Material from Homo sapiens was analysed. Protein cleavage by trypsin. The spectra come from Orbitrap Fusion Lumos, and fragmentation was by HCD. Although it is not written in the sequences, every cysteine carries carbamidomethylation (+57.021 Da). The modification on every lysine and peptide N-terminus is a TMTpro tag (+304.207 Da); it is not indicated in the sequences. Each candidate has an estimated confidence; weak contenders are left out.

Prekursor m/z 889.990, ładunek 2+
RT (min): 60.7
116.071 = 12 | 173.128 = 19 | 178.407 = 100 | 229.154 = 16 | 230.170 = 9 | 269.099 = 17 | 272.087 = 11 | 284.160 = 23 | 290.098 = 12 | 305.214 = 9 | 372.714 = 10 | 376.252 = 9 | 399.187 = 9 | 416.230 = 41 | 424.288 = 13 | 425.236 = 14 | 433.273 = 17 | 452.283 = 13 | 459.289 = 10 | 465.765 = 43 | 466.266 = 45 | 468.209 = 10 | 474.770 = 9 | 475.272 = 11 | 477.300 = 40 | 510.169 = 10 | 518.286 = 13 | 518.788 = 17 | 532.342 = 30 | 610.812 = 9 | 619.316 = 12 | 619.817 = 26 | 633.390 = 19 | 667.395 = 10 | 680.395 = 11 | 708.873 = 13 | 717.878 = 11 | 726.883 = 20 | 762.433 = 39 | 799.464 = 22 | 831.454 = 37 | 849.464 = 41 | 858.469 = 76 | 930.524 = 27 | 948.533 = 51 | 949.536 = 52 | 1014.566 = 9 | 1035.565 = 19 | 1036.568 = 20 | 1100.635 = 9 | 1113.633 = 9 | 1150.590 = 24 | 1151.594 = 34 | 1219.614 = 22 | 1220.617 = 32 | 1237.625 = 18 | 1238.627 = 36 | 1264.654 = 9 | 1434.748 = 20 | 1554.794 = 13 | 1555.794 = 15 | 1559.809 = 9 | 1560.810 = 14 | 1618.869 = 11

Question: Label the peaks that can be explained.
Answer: [(116.07, "y1 +P"), (229.15, "y2 +L"), (831.45, "y8"), (433.27, "b1 +Q"), (532.34, "b2 +V"), (633.39, "b3 +T"), (762.43, "b4 +E"), (849.46, "b5 +S"), (948.53, "b6 +V"), (1035.57, "b7 +S"), (1150.59, "b8 +D"), (1237.63, "b9 +S"), (1219.61, "b9-H2O"), (272.09, "internal SDS-H2O"), (290.10, "internal SDS"), (305.21, "tag ion"), (949.54, "b6+i"), (1036.57, "b7+i"), (1151.59, "b8+i"), (1220.62, "b9-H2O+i")]

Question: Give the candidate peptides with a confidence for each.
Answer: QVTESVSDSITVLP (prob. 0.99)